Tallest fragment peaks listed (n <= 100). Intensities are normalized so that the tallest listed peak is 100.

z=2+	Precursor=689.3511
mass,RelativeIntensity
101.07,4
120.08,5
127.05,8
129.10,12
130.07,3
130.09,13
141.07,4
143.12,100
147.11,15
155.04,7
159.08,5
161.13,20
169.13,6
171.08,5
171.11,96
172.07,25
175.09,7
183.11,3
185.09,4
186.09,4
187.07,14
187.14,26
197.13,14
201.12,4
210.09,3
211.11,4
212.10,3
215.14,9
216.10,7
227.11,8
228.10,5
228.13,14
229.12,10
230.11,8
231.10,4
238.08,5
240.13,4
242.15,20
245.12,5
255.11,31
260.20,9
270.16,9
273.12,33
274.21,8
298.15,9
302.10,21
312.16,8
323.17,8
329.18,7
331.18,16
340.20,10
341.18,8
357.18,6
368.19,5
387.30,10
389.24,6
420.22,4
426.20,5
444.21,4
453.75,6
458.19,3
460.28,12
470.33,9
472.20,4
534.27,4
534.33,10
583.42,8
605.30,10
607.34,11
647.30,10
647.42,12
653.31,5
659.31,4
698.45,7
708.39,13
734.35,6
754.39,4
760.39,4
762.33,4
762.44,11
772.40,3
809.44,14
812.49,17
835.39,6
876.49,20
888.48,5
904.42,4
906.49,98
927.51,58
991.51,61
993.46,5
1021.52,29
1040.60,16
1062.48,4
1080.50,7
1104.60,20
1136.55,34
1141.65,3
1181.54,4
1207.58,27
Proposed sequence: GLADDPTTFAELK - 99%
Mods: none | Error: +3.8 ppm | Matched intensity: 44% | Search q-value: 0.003 | Observed mass: 1376.688 Da
Assignments: 120.08 imm F, 129.10 y1-H2O, 130.09 y1-NH3, 143.12 a2, 147.11 y1, 171.11 b2, 242.15 b3, 260.20 y2, 302.10 internal-ADD, 329.18 a4, 357.18 b4, 389.24 y3, 444.21 a5, 453.75 y8++, 460.28 y4, 472.20 b5, 607.34 y5, 647.30 internal-PTTFAE, 708.39 y6, 809.44 y7, 888.48 y8-H2O, 906.49 y8, 1021.52 y9, 1136.55 y10, 1207.58 y11

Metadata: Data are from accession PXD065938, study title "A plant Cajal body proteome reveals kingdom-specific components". The sample was prepared from Nicotiana benthamiana. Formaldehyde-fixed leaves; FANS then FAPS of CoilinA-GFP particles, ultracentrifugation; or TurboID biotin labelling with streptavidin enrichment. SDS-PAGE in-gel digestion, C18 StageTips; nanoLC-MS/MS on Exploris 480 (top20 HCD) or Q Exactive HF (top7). Sample details: material: leaf; extract: streptavidin-enriched biotinylated proteins; treatment: biotin labelling; method: Q Exactive HF, top7; pooled peak list. Cleaved with trypsin. Fragments with a clear isotope pattern were recalculated as singly charged ions.